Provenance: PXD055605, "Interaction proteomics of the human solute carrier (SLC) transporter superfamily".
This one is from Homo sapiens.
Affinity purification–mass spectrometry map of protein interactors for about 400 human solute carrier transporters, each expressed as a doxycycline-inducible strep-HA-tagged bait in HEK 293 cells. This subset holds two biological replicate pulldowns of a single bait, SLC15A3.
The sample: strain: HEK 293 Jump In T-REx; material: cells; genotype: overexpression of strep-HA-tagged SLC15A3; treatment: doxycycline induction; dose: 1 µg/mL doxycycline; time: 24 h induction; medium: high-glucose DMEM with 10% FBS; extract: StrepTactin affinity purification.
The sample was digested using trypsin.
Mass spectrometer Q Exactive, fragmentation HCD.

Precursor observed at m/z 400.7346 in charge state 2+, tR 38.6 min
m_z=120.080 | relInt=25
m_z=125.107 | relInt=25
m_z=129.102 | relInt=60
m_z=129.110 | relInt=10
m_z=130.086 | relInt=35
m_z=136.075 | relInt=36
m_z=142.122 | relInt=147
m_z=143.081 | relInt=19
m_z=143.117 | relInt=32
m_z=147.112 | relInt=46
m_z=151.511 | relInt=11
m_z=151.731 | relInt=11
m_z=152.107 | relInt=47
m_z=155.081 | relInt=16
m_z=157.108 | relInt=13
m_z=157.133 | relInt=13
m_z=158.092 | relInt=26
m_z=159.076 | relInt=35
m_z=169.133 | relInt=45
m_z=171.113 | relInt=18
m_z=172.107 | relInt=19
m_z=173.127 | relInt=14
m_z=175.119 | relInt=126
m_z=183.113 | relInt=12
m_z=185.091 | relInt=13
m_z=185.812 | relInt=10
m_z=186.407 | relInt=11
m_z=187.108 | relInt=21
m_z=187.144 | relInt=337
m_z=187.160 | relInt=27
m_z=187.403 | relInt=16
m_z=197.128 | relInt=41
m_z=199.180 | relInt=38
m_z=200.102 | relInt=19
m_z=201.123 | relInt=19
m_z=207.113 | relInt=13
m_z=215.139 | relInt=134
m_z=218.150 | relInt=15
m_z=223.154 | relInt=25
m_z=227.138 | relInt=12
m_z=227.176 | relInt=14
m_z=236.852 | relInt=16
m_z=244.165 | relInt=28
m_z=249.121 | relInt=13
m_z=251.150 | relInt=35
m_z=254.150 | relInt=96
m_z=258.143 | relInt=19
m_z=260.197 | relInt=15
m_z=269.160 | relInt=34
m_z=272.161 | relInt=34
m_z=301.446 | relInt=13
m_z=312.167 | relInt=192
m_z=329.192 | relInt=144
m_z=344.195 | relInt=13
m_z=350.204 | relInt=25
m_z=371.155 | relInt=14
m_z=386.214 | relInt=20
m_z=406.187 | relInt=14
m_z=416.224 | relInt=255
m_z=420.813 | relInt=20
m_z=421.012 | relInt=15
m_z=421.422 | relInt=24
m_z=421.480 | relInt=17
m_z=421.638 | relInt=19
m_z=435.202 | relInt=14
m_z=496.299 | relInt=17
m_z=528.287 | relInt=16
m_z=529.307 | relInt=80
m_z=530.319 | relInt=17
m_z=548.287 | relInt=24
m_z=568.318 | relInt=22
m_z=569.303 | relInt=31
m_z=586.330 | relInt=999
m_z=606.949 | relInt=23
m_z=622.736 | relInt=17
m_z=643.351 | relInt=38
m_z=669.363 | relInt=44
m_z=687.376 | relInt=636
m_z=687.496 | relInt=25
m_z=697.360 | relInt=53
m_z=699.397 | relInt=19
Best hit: ITGLSPGR
Probability correct: 0.99
Matched intensity: 73%
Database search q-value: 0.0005
Organism: Homo sapiens
Explained peaks: [(586.330, "y6"), (687.376, "y7"), (187.144, "a2"), (416.224, "y4"), (312.167, "y3-NH3"), (329.192, "y3"), (215.139, "b2"), (175.119, "y1"), (254.150, "b3-H2O"), (529.307, "y5"), (669.363, "y7-H2O"), (197.128, "b2-H2O"), (159.076, "int(TG)"), (272.161, "b3"), (143.117, "int(GL-CO)"), (569.303, "y6-NH3"), (244.165, "a3"), (158.092, "y1-NH3"), (568.318, "y6-H2O"), (201.123, "int(LS)"), (258.143, "int(GLS)"), (200.102, "y4-NH3 2+"), (171.113, "int(GL)"), (155.081, "int(PG)"), (173.127, "int(LS-CO)"), (344.195, "y7 2+"), (185.091, "int(SP)"), (157.108, "y1-H2O"), (183.113, "int(LS-H2O)")]